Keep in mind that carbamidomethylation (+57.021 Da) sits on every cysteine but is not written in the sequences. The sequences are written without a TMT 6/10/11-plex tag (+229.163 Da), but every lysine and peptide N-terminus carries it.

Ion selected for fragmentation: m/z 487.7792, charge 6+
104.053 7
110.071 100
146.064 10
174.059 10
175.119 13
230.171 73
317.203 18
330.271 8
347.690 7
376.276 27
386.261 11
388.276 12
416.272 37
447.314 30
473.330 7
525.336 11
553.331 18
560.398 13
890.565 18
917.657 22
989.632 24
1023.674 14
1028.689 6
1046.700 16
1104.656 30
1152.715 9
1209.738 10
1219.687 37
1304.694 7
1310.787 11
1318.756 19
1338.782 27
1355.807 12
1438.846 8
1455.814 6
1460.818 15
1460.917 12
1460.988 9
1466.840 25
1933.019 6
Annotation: 175.119 [y1 +R] | 890.565 [y6] | 989.632 [y7 +V] | 1104.656 [y8 +D] | 1219.687 [y9 +D] | 1318.756 [y10 +V] | 1455.814 [y11 +H] | 317.203 [b1 +S] | 416.272 [b2 +V] | 553.331 [b3 +H] | 1023.674 [b5 +LK] | 1152.715 [b6 +E] | 1209.738 [b7 +G] | 1338.782 [b8 +E] | 1466.840 [b9 +Q] | 1933.019 [b13] | 388.276 [a2] | 525.336 [a3] | 1310.787 [a8] | 1438.846 [a9] | 110.071 [Imm-H] | 230.171 [intact tag]
Sequence: SVHLKEGEQHVDDVSSALKR 0.99
Modifications: only the fixed ones
Formula: C118[13C]12H216N33[15N]3O39
Theoretical neutral mass: 2920.6339 Da
Precursor error: -0.8 ppm
Residues the ladder does not order: L4-K5, S15-K19

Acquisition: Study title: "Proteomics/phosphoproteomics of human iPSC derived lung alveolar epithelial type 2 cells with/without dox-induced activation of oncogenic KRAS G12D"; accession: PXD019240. In terms of species, the sample is from Homo sapiens. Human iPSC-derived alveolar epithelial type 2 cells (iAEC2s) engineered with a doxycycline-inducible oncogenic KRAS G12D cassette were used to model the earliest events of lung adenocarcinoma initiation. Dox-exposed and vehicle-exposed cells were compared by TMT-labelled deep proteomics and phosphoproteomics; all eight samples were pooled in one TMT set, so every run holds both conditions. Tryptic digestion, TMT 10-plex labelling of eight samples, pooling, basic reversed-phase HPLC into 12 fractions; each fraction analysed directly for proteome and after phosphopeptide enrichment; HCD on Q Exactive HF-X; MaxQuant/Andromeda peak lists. Conditions of this sample: strain: iPSC line with NKX2-1 GFP and SFTPC tdTomato reporters; material: iPSC-derived alveolar epithelial type 2 cells; genotype: doxycycline-inducible KRAS G12D in AAVS1; extract: whole proteome; tmt mix: doxycycline vs vehicle. The sample was digested using trypsin. Data acquired on Q Exactive HF-X. Fragment peaks have been charge-reduced to 1+ wherever their charge could be determined.